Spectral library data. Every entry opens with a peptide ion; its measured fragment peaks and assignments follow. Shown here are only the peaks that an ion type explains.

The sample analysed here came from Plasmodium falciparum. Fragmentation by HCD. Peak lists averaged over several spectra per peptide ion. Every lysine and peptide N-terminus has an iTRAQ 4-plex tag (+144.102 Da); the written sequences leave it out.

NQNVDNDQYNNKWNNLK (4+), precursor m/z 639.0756
136.076=63% imm Y
145.108=30% cleaved tag
159.092=21% imm W
229.094=9% internal-NN
230.078=24% internal-DN
244.094=8% internal-DQ
259.153=25% b1
291.216=93% y1
345.106=12% internal-DND
387.212=36% b2
404.301=32% y2
501.257=100% b3
518.345=26% y3
545.837=14% y6++
572.330=14% a4
600.325=54% b4
602.859=16% y7++
615.362=9% y4-NH3
632.388=27% y4
651.372=14% y8-NH3++
659.881=33% y8++
715.353=35% b5
732.901=12% y9-NH3++
741.413=29% y9++
796.929=15% y10-NH3++
818.469=15% y5
829.394=11% b6
944.424=11% b7
How sure: very strong

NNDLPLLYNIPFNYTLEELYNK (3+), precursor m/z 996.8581
136.076=33% imm Y
145.109=7% cleaved tag
183.149=5% internal-LP-CO
211.144=6% internal-LP
217.134=12% internal-PF-CO
245.128=9% internal-PF
291.215=28% y1
359.172=9% internal-PFN
388.231=9% y2-NH3
405.258=23% y2
488.222=85% b3
522.235=5% internal-PFNY
568.321=34% y3
573.315=10% a4
601.305=100% b4
681.405=16% y4
698.359=11% b5
714.416=5% internal-PLLYNI
783.448=6% a6
792.434=4% y5-H2O
810.448=15% y5
811.444=57% b6
924.527=35% b7
939.490=11% y6
1052.572=4% y7
How sure: very strong

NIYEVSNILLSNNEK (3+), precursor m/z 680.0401
102.055=14% imm E
136.076=59% imm Y
145.109=40% cleaved tag
202.083=17% internal-SN
259.153=15% b1
291.216=100% y1
372.239=29% b2
402.249=18% y2-H2O
420.259=26% y2
534.304=30% y3
535.304=31% b3
648.346=18% y4
664.346=72% b4
718.354=15% y5-NH3
735.376=53% y5
763.415=36% b5
831.440=13% y6-NH3
832.438=25% b6-H2O
848.463=34% y6
946.480=21% b7-H2O
961.550=23% y7
964.491=35% b7
1077.576=13% b8
How sure: very strong

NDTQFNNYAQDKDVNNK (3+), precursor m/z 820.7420
145.108=10% cleaved tag
259.151=11% b1
291.214=41% y1
374.177=25% b2
405.261=11% y2
503.297=37% y6++
519.293=11% y3
560.816=11% y7++
603.284=15% b4
618.361=12% y4
733.390=10% y5
814.715=46% precursor-H2O+++
815.060=100% precursor-NH3+++
855.937=16% y12++
921.923=18% b13++
929.470=22% y13++
978.432=16% b7
993.468=10% y14++
1044.014=25% y15++
1101.544=9% y16++
1248.647=8% y8
1319.731=9% y9
How sure: very strong

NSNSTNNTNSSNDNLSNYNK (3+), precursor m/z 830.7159
136.076=19% imm Y
145.109=38% cleaved tag
184.072=21% internal-SN-H2O
202.083=26% internal-SN
216.099=19% internal-TN
229.094=41% internal-NN
230.078=29% internal-ND
259.153=19% b1
291.216=100% y1
344.121=13% internal-NDN
388.232=13% y2-NH3
405.259=72% y2
460.229=31% b3
547.262=19% b4
568.324=44% y3
630.299=16% b5-H2O
665.340=15% y4-NH3
682.368=38% y4
752.376=18% y5-NH3
769.400=100% y5
876.394=39% b7
882.487=22% y6
996.529=15% y7
1091.485=15% b9
How sure: very strong